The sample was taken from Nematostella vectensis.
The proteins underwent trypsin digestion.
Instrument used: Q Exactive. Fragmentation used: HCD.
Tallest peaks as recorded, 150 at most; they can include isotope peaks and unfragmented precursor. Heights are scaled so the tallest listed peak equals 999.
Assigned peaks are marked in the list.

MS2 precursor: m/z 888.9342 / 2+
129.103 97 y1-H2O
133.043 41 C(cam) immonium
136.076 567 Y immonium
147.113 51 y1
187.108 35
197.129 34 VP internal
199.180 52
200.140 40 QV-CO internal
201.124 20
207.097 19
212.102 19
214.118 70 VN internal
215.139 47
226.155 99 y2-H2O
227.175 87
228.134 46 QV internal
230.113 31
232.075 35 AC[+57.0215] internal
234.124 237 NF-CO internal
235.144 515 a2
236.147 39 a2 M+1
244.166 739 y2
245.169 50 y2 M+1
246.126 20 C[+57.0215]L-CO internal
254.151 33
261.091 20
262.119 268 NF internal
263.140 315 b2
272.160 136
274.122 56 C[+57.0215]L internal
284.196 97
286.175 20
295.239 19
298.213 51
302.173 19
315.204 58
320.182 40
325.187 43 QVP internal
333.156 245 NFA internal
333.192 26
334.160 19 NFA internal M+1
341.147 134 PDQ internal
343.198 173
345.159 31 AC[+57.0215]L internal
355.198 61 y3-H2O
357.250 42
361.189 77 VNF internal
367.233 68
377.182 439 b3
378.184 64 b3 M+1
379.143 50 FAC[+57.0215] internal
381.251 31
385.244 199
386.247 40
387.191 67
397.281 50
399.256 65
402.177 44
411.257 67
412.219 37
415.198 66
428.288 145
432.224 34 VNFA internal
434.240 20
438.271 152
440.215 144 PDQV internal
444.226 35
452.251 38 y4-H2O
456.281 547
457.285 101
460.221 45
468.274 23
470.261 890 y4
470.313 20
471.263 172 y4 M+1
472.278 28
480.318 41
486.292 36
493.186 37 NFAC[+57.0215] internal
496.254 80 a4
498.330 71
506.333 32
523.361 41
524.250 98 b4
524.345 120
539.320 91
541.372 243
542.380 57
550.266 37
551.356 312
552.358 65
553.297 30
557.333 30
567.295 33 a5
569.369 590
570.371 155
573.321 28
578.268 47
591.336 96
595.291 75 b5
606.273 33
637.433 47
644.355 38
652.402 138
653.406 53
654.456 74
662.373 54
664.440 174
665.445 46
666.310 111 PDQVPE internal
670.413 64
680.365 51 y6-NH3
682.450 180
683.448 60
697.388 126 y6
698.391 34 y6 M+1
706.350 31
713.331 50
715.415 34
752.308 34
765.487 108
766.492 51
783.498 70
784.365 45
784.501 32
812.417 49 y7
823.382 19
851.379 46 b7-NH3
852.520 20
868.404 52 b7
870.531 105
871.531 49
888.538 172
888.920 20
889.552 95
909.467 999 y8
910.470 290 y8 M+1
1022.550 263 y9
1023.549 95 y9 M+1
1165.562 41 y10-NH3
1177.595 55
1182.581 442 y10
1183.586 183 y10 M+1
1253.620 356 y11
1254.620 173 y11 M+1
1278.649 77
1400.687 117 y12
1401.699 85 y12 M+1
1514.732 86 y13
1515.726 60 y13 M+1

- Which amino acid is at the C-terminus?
  Lysine, i.e. K.

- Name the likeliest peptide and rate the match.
  YVNFAC[+57.0215]LPDQVPEPK
P(correct): 99%

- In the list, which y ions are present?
  y1, y2, y4, y6, y7, y8, y9, y10, y11, y12 and y13.

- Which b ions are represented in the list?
  b2, b3, b4, b5 and b7.

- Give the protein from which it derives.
  Peptidase S1 domain-containing protein (NEMVEDRAFT_v1g101093, A7S1T0), residues 123 to 137.

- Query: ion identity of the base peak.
  m/z 909.467: y8, the last 8 residues (PDQVPEPK), charge 1+.